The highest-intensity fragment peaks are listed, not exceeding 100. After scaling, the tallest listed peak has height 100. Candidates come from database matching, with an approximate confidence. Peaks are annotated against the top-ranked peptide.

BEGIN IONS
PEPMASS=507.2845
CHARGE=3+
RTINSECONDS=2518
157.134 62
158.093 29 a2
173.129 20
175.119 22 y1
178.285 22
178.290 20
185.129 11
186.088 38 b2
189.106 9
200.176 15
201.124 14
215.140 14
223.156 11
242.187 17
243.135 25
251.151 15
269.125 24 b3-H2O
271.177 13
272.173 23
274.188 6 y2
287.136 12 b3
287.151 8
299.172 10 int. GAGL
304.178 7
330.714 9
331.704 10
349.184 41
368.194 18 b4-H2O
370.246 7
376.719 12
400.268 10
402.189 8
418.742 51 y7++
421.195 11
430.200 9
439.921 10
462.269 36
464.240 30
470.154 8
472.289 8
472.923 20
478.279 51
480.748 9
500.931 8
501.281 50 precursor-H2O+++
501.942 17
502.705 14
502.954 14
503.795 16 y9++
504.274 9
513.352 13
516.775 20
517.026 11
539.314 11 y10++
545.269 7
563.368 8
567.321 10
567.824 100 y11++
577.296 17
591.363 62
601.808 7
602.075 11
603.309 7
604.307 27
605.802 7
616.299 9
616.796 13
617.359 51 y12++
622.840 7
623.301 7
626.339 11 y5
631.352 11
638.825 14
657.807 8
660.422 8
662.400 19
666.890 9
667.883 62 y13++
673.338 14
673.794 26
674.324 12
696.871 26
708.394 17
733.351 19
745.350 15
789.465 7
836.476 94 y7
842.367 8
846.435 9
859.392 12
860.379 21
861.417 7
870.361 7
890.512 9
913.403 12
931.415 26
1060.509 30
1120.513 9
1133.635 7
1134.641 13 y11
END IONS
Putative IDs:
1. NATVGAGLPINHTVR | confident
Mods: none; Theoretical neutral mass: 1518.8267 Da; Matched intensity: 33%; Bonds covered: 9 of 14; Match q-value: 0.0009; Source protein: Bifunctional aspartokinase/homoserine dehydrogenase 2 (metL, P00562); Protein's organism: Escherichia coli; Measured neutral mass: 1518.832 Da

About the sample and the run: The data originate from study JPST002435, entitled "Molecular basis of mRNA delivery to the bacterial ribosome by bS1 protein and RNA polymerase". Derived from Escherichia coli. Sample details: fraction: peptide SEC fraction 11. The sample was digested using trypsin. Measured on Orbitrap Fusion Lumos (HCD).